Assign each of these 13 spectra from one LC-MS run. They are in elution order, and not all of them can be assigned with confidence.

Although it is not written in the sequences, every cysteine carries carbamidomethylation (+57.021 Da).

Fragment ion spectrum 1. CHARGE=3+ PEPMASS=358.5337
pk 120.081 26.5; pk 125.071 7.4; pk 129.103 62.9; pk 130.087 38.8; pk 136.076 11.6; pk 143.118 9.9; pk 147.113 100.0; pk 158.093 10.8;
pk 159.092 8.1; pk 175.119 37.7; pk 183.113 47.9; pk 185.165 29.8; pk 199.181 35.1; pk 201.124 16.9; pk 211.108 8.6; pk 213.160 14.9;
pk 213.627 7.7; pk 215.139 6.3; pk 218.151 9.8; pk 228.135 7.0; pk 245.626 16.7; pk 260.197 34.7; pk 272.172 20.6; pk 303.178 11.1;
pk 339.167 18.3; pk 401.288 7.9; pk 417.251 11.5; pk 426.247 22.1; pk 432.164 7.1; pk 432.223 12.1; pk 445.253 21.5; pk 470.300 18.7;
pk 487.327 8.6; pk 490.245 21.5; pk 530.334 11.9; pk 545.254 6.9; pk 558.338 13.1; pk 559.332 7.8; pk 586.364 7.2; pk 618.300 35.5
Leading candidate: unidentified

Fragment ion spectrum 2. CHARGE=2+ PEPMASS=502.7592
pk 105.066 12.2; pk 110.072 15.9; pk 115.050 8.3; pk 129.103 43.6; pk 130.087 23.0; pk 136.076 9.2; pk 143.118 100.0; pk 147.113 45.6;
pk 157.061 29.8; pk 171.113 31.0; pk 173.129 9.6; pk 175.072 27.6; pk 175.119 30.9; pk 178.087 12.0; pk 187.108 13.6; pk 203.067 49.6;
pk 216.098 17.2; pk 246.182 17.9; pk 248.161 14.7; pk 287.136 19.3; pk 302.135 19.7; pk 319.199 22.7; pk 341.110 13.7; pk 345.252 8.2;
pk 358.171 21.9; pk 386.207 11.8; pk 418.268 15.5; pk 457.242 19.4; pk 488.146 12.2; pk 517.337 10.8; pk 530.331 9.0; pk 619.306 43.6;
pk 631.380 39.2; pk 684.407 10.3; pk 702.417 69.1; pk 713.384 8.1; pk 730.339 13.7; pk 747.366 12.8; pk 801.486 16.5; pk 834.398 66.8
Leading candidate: GISQDTIDR (0.55); or another sequence or form (0.45)
Fragment assignments: {"a2": 143.118, "b2": 171.113, "y1": 175.119, "b4": 386.207, "y5": 619.306, "y6-NH3": 730.339, "y6": 747.366, "y7": 834.398}
Probably mixed in: SDVATNAVVK, charge 2, m/z 502.27; its peaks: y1 147.113, b2 203.067, y2 246.182, b3 302.135, y3 345.252, y5 530.331, y6 631.380, y7 702.417, y8 801.486

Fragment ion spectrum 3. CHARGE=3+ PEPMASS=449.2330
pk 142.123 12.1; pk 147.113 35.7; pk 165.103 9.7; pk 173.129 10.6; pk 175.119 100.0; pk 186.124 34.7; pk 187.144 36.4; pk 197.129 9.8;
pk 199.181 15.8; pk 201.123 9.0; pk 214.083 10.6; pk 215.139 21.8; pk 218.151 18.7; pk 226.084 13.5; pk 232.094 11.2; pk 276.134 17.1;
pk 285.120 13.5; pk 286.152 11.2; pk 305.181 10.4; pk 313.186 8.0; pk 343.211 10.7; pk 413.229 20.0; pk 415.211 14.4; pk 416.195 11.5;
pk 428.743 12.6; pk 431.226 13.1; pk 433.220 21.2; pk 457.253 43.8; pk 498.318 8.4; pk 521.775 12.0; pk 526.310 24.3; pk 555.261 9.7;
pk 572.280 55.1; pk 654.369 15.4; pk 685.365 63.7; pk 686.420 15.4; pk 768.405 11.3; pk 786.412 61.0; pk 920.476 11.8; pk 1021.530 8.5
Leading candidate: no peptide assigned

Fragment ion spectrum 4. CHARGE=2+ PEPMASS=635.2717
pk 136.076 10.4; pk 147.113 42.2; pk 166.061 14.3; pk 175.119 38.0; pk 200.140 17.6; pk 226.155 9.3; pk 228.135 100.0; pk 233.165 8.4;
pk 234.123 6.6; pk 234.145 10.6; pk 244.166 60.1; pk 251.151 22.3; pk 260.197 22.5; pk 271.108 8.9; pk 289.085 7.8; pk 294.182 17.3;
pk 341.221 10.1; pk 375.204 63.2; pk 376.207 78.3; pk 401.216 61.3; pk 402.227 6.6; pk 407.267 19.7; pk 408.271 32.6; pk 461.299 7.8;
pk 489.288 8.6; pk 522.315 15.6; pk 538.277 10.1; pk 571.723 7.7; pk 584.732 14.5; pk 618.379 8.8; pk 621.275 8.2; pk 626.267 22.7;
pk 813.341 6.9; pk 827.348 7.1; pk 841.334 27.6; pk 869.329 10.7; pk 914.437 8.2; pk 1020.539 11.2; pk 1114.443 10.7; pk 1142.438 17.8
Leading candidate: no peptide assigned

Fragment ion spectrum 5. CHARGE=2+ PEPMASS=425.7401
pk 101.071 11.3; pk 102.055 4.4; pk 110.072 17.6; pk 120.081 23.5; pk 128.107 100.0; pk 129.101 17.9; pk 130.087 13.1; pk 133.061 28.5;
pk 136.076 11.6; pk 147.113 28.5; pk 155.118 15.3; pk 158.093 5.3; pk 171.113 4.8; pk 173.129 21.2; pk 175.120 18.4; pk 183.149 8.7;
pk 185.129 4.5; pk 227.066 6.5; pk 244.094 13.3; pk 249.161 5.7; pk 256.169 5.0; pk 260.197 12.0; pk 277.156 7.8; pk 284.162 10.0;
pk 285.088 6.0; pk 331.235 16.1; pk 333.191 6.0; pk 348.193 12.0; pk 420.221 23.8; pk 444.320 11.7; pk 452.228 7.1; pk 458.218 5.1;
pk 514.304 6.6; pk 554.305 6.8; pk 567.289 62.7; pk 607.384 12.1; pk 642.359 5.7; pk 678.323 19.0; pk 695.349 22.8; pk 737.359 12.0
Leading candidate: DQYLALK (0.90)
Calculated mass: 849.4596 Da
Bond coverage: 5 of 6
Fragment assignments: {"imm. Q": 101.071, "y1-H2O": 129.101, "y1-NH3": 130.087, "imm. Y": 136.076, "y1": 147.113, "b2-NH3": 227.066, "b2": 244.094, "y2": 260.197, "y3": 331.235, "y4": 444.320, "y5": 607.384}

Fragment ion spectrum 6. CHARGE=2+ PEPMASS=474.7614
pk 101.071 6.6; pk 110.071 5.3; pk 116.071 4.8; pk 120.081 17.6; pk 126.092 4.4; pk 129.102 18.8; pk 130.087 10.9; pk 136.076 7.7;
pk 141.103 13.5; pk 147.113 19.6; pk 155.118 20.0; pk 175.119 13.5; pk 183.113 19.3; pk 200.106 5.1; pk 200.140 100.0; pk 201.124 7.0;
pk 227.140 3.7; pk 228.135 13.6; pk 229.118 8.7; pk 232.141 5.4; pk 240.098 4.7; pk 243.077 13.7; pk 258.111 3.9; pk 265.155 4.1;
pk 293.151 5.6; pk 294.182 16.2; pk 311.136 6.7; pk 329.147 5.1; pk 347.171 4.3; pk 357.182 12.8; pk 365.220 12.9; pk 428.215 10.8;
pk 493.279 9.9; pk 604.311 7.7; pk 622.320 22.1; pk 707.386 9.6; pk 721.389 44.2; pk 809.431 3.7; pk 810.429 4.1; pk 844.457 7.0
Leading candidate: NIVEQAFK (0.98)
Calculated mass: 947.5076 Da
Bond coverage: 6 of 7
Fragment assignments: {"imm. Q": 101.071, "imm. F": 120.081, "y1-H2O": 129.102, "y1-NH3": 130.087, "y1": 147.113, "a2": 200.140, "int. VE-CO": 201.124, "b2": 228.135, "int. VE": 229.118, "int. EQ-H2O": 240.098, "int. EQ": 258.111, "y2": 294.182, "int. EQA-H2O": 311.136, "int. EQA": 329.147, "int. QAF": 347.171, "y3": 365.220, "int. VEQA": 428.215, "y4": 493.279, "y5-H2O": 604.311, "y5": 622.320, "y6": 721.389}

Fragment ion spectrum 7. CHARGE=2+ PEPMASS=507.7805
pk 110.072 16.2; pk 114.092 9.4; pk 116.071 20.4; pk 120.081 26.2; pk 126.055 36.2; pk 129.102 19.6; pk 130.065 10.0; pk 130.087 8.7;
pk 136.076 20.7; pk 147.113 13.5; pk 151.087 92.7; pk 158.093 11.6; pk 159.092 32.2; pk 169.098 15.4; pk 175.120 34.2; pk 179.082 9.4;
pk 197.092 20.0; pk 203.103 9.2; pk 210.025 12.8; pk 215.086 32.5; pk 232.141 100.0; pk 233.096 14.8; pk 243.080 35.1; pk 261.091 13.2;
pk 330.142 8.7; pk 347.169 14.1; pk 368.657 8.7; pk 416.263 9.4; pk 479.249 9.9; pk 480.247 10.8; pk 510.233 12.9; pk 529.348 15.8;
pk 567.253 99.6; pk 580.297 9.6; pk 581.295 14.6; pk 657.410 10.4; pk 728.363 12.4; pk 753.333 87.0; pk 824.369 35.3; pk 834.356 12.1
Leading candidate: EDLQLIQR (0.75); or another sequence or form (0.25)
Fragment assignments: {"y1-NH3": 158.093, "y1": 175.120, "y3": 416.263, "y4": 529.348, "b5-H2O": 581.295, "y5": 657.410}

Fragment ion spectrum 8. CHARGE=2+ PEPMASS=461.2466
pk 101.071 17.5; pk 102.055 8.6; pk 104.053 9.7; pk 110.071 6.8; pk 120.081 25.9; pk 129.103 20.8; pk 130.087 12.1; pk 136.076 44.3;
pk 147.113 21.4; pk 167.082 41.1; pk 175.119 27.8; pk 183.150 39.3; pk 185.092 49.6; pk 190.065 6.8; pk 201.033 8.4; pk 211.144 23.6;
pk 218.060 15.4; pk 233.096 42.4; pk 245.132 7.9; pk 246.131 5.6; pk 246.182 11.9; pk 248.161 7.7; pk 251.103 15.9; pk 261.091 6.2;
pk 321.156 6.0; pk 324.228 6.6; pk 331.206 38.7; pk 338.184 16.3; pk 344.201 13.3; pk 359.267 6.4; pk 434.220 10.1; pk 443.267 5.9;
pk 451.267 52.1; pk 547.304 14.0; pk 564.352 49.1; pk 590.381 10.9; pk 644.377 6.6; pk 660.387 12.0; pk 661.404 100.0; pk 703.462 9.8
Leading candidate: EMPLLYR (0.90)
Calculated mass: 920.4790 Da
Bond coverage: 5 of 6
Fragment assignments: {"a1": 102.055, "imm. M": 104.053, "imm. Y": 136.076, "y1": 175.119, "int. PL-CO": 183.150, "int. PL": 211.144, "a2": 233.096, "b2": 261.091, "y2-NH3": 321.156, "int. PLL": 324.228, "y5++": 331.206, "y2": 338.184, "y3": 451.267, "y4": 564.352, "y5-NH3": 644.377, "y5": 661.404}

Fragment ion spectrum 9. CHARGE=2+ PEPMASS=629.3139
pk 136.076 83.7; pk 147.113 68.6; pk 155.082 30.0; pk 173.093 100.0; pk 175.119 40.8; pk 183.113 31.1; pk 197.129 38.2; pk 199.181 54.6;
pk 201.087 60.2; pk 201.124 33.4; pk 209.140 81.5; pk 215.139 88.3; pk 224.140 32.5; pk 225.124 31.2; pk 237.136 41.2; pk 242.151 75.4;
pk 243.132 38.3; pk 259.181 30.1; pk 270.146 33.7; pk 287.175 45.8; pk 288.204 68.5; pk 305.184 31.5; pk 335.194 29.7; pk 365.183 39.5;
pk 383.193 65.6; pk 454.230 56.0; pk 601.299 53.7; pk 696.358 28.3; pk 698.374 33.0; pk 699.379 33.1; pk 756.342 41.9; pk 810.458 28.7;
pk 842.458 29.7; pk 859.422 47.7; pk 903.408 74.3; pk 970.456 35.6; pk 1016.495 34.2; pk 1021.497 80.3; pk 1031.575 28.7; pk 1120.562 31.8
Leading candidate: HVNDLFEDLR (0.80); or another sequence or form (0.20)
Fragment assignments: {"y1": 175.119, "a2": 209.140, "b2": 237.136, "y2": 288.204, "y7++": 454.230, "y8": 1021.497, "y9": 1120.562}

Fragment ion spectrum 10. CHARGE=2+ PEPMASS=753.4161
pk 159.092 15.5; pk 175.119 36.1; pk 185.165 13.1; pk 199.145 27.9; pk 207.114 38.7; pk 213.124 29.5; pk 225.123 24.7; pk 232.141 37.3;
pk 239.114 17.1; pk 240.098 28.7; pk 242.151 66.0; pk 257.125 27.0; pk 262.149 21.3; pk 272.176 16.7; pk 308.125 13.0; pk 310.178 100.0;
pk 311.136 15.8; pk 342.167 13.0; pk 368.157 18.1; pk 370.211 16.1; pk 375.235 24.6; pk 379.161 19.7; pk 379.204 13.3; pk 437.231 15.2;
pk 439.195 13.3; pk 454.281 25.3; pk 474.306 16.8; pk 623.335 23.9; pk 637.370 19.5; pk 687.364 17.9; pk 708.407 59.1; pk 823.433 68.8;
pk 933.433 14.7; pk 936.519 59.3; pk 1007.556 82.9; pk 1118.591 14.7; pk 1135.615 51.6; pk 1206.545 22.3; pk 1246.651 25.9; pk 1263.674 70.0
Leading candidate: unknown

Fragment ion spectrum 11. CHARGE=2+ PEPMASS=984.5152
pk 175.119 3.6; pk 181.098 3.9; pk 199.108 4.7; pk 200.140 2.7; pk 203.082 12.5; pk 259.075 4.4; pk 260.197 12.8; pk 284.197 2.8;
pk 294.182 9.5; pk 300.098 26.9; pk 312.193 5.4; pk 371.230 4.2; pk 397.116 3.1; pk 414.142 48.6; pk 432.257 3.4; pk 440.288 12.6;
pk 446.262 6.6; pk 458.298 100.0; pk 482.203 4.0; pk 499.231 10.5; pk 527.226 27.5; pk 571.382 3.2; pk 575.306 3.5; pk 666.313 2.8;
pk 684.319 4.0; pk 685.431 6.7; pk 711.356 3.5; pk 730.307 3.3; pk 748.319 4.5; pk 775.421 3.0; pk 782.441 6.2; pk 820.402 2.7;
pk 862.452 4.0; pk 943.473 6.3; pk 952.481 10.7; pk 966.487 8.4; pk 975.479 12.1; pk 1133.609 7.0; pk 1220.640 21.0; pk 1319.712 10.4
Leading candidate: unknown

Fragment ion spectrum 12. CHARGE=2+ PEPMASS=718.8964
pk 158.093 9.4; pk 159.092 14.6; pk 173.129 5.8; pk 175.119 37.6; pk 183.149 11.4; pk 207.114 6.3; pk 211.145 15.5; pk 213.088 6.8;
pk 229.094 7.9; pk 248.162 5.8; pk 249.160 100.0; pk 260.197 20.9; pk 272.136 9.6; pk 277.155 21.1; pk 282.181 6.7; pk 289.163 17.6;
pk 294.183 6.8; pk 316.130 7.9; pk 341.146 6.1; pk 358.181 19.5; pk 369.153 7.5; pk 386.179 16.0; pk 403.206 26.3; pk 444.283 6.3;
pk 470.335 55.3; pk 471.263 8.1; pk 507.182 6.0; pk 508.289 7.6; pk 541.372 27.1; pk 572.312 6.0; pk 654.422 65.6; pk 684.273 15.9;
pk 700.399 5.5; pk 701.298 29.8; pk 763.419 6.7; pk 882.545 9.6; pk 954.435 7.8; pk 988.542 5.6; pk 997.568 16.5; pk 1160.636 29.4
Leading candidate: YIYDNNIAPIIK (0.95)
Calculated mass: 1435.7711 Da
Bond coverage: 6 of 11
Fragment assignments: {"int. PI-CO": 183.149, "int. PI": 211.145, "int. NN": 229.094, "a2": 249.160, "y2": 260.197, "b2": 277.155, "int. IAP": 282.181, "y4": 470.335, "int. YDNN": 507.182, "y5": 541.372, "y10-NH3++": 572.312, "y8": 882.545, "y9": 997.568, "y10": 1160.636}

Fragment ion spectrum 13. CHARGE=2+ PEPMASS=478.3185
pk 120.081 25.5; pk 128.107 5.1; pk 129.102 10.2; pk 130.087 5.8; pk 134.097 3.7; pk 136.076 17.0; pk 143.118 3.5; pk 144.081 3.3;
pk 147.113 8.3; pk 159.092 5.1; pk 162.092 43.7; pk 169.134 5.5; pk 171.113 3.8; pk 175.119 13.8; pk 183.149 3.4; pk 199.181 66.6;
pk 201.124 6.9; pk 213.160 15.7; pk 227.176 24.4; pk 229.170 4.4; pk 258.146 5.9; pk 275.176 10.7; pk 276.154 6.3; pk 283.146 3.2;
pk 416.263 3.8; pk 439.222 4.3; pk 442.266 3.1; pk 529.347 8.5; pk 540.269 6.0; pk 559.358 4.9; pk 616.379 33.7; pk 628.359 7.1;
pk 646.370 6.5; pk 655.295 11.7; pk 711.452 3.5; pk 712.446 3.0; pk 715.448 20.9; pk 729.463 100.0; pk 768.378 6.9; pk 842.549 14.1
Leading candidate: IILSLQLR (0.98)
Calculated mass: 954.6226 Da
Bond coverage: 6 of 7
Fragment assignments: {"y1": 175.119, "a2": 199.181, "int. LS": 201.124, "b2": 227.176, "y3": 416.263, "int. LSLQ": 442.266, "y4": 529.347, "y5": 616.379, "y6-H2O": 711.452, "y6": 729.463, "y7": 842.549}

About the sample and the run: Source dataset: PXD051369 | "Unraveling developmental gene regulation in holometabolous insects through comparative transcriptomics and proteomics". Source species: Bombyx mori. The sample: material: whole animal; time: pupa, day 3 post-pupation; stage: pupa. Enzymatic digestion was performed using trypsin. The fragmentation method was HCD, and the measurements were made on Orbitrap Exploris 480.